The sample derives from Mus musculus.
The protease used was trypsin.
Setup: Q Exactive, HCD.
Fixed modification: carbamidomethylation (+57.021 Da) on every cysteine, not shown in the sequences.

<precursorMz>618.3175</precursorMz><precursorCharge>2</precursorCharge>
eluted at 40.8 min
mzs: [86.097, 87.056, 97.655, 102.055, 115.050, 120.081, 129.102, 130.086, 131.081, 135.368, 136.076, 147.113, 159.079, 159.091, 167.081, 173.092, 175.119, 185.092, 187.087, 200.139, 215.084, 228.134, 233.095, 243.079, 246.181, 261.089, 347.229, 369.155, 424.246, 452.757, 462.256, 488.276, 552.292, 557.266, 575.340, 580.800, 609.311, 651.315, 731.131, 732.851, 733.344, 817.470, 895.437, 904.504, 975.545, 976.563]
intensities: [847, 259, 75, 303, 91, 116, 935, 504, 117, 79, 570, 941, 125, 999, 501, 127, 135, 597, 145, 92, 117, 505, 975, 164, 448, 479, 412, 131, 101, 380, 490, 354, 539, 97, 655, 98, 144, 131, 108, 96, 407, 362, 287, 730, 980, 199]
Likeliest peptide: EMASK(gg)LDSLK
Est. probability: 0.99
Modifications: a diglycine remnant of ubiquitin on K5 | Elemental formula: C51H90N14O19S | Error: -1.9 ppm | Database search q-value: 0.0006
Labelled peaks: y1 = 147.113, y3 = 347.229, y4 = 462.256, y5 = 575.340, y6 = 817.470, y7 = 904.504, y7^2+ = 452.757, y8 = 975.545, y8^2+ = 488.276, b2 = 261.089, y1-H2O = 129.102, y1-NH3 = 130.086, b2-H2O = 243.079, a1 = 102.055, a2 = 233.095, precursor-H2O^2+ = 609.311, immonium L/I = 86.097